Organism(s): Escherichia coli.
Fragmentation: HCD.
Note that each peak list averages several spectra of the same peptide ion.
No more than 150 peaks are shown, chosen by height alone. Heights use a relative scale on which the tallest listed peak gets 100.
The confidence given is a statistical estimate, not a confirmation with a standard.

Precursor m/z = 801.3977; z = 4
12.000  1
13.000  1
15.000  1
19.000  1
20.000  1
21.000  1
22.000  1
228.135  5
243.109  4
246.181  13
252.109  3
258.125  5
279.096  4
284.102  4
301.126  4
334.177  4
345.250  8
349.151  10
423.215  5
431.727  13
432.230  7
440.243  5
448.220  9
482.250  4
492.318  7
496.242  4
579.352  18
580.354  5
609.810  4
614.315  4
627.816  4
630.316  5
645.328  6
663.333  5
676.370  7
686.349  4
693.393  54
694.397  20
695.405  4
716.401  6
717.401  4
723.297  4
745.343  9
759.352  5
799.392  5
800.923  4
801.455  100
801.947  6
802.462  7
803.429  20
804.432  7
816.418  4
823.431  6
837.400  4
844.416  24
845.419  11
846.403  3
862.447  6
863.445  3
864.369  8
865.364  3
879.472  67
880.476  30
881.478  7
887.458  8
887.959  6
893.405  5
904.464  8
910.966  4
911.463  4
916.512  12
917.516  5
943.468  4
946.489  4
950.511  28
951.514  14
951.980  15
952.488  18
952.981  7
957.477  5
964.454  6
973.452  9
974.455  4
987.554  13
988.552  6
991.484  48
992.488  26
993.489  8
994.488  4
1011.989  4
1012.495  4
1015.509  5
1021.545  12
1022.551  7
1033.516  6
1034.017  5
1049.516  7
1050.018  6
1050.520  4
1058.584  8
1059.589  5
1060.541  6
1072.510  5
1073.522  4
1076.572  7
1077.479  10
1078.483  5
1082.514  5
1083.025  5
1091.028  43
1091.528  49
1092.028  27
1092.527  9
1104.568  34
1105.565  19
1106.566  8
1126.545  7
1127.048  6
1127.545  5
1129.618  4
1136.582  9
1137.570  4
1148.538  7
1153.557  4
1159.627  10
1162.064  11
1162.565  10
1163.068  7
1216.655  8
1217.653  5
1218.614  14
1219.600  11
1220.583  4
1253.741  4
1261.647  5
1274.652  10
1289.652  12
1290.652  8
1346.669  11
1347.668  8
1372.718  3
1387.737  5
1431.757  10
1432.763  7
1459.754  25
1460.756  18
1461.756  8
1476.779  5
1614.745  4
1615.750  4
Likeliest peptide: SASDIRDVFINAGIKGEEYDAAWN(+0.98)SFVVK 95%
Calculated monoisotopic mass: 3201.5619 Da; Bond coverage: 20 of 28; From protein: Thiol:disulfide interchange protein DsbA (dsbA, P0AEG4); Protein positions: 123-151
Assigned peaks: 246.181 = y2; 345.250 = y3; 492.318 = y4; 579.352 = y5; 1015.509 = y27 3+; 630.316 = b6; 745.343 = b7; 844.416 = b8; 991.484 = b9; 496.242 = b9 2+; 1104.568 = b10; 1218.614 = b11; 609.810 = b11 2+; 1289.652 = b12; 645.328 = b12 2+; 1346.669 = b13; 1459.754 = b14; 887.458 = b17 2+; 951.980 = b18 2+; 1033.516 = b19 2+; 1091.028 = b20 2+; 1126.545 = b21 2+; 1162.064 = b22 2+; 676.370 = y6-H2O; 862.447 = y7-H2O; 431.727 = y7-H2O 2+; 943.468 = b18-NH3 2+; 1082.514 = b20-NH3 2+; 1153.557 = b22-NH3 2+; 816.418 = a8; 1076.572 = a10; 1261.647 = a12; 1431.757 = a14; 228.135 = int. IN; 243.109 = int. NAG; 258.125 = int. AW; 279.096 = int. YD; 334.177 = int. SFV; 432.230 = y7-H2O 2+ iso1; 580.354 = y5 iso1; 845.419 = b8 iso1; 863.445 = y7-H2O iso1; 887.959 = b17 2+ iso1; 952.488 = b18 2+ iso1; 952.981 = b18 2+ iso2; 992.488 = b9 iso1; 993.489 = b9 iso2; 994.488 = b9 iso3; 1034.017 = b19 2+ iso1; 1083.025 = b20-NH3 2+ iso1; 1091.528 = b20 2+ iso1; 1092.028 = b20 2+ iso2; 1092.527 = b20 2+ iso3; 1105.565 = b10 iso1; 1106.566 = b10 iso2; 1127.048 = b21 2+ iso1; 1127.545 = b21 2+ iso2; 1162.565 = b22 2+ iso1; 1163.068 = b22 2+ iso2; 1219.600 = b11 iso1; 1290.652 = b12 iso1; 1347.668 = b13 iso1; 1432.763 = a14 iso1; 1460.756 = b14 iso1; 1461.756 = b14 iso2